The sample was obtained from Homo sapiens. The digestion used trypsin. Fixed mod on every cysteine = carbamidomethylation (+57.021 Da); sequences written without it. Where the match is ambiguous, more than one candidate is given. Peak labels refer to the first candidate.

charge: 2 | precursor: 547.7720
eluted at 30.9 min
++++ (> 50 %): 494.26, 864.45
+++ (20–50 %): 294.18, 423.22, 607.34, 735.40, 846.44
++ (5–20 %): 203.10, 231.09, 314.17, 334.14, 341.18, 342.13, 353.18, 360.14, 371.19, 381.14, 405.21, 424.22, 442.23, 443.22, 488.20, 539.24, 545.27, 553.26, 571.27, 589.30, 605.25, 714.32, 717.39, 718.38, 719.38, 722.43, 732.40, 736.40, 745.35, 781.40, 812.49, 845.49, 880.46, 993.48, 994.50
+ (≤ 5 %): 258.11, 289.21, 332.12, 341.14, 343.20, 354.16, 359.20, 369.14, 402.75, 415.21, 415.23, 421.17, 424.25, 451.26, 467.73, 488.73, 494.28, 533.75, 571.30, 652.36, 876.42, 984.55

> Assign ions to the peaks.
* 294.18 = y2
* 423.22 = y3
* 494.26 = y4
* 607.34 = y5
* 735.40 = y6
* 864.45 = y7
* 993.48 = y8
* 231.09 = b2
* 360.14 = b3
* 488.20 = b4
* 405.21 = y3-18
* 717.39 = y6-18
* 718.38 = y6-17
* 359.20 = y6-18^2+
* 846.44 = y7-18
* 424.22 = y7-17^2+
* 488.73 = y8-17^2+
* 342.13 = b3-18
* 203.10 = a2
* 314.17 = int IAE
* 353.18 = int EQI-18
* 371.19 = int EQI
* 442.23 = int EQIA

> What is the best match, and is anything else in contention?
TEEQIAEFK, near certain, 99%

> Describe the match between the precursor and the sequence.
The error is +0.3 ppm relative to the theoretical m/z of 547.7719.